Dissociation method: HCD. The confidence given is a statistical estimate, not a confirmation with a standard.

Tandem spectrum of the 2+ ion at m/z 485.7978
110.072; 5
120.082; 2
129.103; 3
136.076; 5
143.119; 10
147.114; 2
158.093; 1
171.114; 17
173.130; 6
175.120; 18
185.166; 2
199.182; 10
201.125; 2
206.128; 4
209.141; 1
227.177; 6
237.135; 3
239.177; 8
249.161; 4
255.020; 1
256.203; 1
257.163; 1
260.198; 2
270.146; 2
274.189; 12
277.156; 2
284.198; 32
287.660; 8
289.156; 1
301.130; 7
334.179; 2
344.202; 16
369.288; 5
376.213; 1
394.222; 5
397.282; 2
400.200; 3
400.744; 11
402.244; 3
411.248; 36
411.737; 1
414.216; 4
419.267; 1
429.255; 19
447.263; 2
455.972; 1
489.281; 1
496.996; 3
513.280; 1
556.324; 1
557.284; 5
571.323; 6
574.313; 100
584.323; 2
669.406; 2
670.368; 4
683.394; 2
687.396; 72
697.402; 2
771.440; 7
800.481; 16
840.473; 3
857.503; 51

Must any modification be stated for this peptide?
No reportable modification.

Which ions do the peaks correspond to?
574.31 y4, 687.40 y5, 857.50 y7, 411.25 y3, 284.20 b3, 429.26 y7++, 175.12 y1, 171.11 b2, 344.20 y5++, 800.48 y6, 274.19 y2, 400.74 y6++, 143.12 a2, 199.18 internal-LL-CO, 287.66 y4++, 301.13 internal-YH, 227.18 internal-LL, 369.29 a4, 136.08 imm(Y), 557.28 y4-NH3, 394.22 y3-NH3, 110.07 imm(H), 414.22 internal-LYH, 670.37 y5-NH3, 249.16 internal-LY-CO, 400.20 internal-YHV, 237.14 internal-HV, 840.47 y7-NH3, 697.40 b6, 447.26 internal-GLLY, 277.16 internal-LY, 397.28 b4, 158.09 y1-NH3, 209.14 internal-HV-CO, 257.16 y2-NH3, 256.20 a3

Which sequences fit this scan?
LGLLYHVR (99%)

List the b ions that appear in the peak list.
b2, b3, b4 and b6.

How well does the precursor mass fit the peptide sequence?
With a calculated m/z of 485.7953, the error comes to +5.2 ppm.